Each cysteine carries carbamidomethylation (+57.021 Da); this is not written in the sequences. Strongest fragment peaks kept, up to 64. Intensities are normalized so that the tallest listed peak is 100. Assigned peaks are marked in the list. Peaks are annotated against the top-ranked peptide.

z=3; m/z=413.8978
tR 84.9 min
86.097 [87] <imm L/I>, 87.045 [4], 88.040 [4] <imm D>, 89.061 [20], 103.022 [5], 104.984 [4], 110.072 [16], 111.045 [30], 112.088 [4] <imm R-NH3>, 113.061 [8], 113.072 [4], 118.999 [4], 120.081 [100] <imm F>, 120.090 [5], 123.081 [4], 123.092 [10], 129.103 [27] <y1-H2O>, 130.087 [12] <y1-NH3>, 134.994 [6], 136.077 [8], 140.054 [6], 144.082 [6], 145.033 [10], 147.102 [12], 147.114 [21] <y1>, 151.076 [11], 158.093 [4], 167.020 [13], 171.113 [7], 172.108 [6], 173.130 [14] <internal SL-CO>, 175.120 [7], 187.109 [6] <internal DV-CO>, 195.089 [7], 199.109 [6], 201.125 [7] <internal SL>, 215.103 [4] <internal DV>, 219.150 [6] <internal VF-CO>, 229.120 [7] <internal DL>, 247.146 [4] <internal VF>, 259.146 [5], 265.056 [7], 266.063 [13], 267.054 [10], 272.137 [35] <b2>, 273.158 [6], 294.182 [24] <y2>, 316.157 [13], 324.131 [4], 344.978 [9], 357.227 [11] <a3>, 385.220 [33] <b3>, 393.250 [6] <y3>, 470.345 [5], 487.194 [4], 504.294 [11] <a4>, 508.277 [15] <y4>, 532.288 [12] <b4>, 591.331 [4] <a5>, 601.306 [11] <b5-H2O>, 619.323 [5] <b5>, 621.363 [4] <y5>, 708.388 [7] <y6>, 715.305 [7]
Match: RDLFSLDVFK
P(correct): 0.99
Mods: none | Chemical formula: C58H90N14O16 | Theoretical neutral mass: 1238.6659 Da | Intensity explained: 61% | Bond coverage: 8 of 9 | From protein: Serine protease-like protein (htrA_3, A0A2C9CIJ0) | Protein positions: 73-82 | Species: Kuenenia stuttgartiensis

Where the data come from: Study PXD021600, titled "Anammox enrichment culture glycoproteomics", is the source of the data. The study's record names Candidatus Kuenenia stuttgartensis and Candidatus Brocadia sapporoensis. Recorded for this sample: material: enrichment culture biomass. Proteins were digested with trypsin. Instrument: Q Exactive (fragmentation by HCD).